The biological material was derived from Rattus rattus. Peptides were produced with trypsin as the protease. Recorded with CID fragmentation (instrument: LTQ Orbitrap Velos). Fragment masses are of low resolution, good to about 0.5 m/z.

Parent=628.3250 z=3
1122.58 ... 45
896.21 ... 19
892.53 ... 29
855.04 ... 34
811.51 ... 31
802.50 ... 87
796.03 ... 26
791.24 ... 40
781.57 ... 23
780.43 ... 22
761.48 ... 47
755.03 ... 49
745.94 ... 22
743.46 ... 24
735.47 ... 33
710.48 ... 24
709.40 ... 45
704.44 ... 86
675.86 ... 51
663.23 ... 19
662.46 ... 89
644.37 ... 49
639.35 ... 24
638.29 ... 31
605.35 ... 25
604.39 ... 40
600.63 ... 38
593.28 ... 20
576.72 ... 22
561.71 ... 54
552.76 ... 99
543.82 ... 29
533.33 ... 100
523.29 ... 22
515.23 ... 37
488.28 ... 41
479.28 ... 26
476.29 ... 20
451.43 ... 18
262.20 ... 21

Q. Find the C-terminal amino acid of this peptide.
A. Arginine (R)

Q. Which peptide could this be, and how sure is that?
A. [iTRAQ8plex]-GENVSTTEVEGTLSR, probability 99%

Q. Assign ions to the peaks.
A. 262.20 [y2 +SR], 476.29 [y4 +TL], 533.33 [y5 +G], 662.46 [y6 +E], 892.53 [b6], 1122.58 [b8 +TE], 561.71 [b8 2+], 675.86 [b10 2+ +VE], 755.03 [b12 2+ +GT], 811.51 [b13 2+ +L], 855.04 [b14 2+ +S], 743.46 [y7-H2O], 488.28 [b7-H2O 2+], 745.94 [b12-H2O 2+], 802.50 [b13-H2O 2+], 704.44 [b4 or b11 2+], 761.48 [y7 or y14 2+]